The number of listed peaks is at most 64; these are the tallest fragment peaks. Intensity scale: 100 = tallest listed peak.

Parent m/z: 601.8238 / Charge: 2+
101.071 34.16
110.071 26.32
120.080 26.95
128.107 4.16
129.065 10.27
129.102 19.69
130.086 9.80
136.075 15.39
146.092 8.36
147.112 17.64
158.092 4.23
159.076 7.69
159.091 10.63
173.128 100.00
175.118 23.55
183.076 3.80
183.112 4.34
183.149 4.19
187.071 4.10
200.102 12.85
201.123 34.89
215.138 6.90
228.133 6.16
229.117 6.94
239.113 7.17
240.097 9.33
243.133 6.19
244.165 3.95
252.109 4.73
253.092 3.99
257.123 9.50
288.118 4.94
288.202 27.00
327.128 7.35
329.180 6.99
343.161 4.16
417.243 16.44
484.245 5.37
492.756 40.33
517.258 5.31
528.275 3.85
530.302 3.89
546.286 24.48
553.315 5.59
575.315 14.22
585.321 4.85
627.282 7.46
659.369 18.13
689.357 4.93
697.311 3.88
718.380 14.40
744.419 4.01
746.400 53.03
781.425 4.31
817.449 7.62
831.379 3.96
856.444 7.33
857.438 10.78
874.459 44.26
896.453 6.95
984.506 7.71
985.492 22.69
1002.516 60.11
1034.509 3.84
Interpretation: TVQQSLEEIR
Est. probability: 0.99
Could also be: none found
PTMs: none; Formula: C50H87N15O19; Mass error: +2.3 ppm; Bonds covered: 8 of 9; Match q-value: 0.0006; Neutral mass: 1201.633 Da
Ion assignments:
101.071 34.16 "imm Q"
110.071 26.32 "?"
120.080 26.95 "?"
128.107 4.16 "?"
129.065 10.27 "?"
129.102 19.69 "?"
130.086 9.80 "?"
136.075 15.39 "?"
146.092 8.36 "?"
147.112 17.64 "?"
158.092 4.23 "y1-17"
159.076 7.69 "?"
159.091 10.63 "?"
173.128 100.00 "a2"
175.118 23.55 "y1"
183.076 3.80 "?"
183.112 4.34 "b2-18"
183.149 4.19 "?"
187.071 4.10 "?"
200.102 12.85 "?"
201.123 34.89 "b2"
215.138 6.90 "internal LE-28"
228.133 6.16 "internal VQ"
229.117 6.94 "?"
239.113 7.17 "?"
240.097 9.33 "?"
243.133 6.19 "internal LE"
244.165 3.95 "?"
252.109 4.73 "?"
253.092 3.99 "?"
257.123 9.50 "internal QQ"
288.118 4.94 "?"
288.202 27.00 "y2"
327.128 7.35 "?"
329.180 6.99 "b3"
343.161 4.16 "?"
417.243 16.44 "y3"
484.245 5.37 "?"
492.756 40.33 "y8-18^2"
517.258 5.31 "?"
528.275 3.85 "y4-18"
530.302 3.89 "?"
546.286 24.48 "y4"
553.315 5.59 "?"
575.315 14.22 "?"
585.321 4.85 "?"
627.282 7.46 "?"
659.369 18.13 "y5"
689.357 4.93 "?"
697.311 3.88 "?"
718.380 14.40 "?"
744.419 4.01 "?"
746.400 53.03 "y6"
781.425 4.31 "?"
817.449 7.62 "?"
831.379 3.96 "?"
856.444 7.33 "y7-18"
857.438 10.78 "y7-17"
874.459 44.26 "y7"
896.453 6.95 "?"
984.506 7.71 "y8-18"
985.492 22.69 "y8-17"
1002.516 60.11 "y8"
1034.509 3.84 "?"

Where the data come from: The origin of the sample is Actinia fragacea. Conditions of this sample: extract: SDT buffer protein extract, trypsin digest. Protease: trypsin. Data acquired on Q Exactive HF.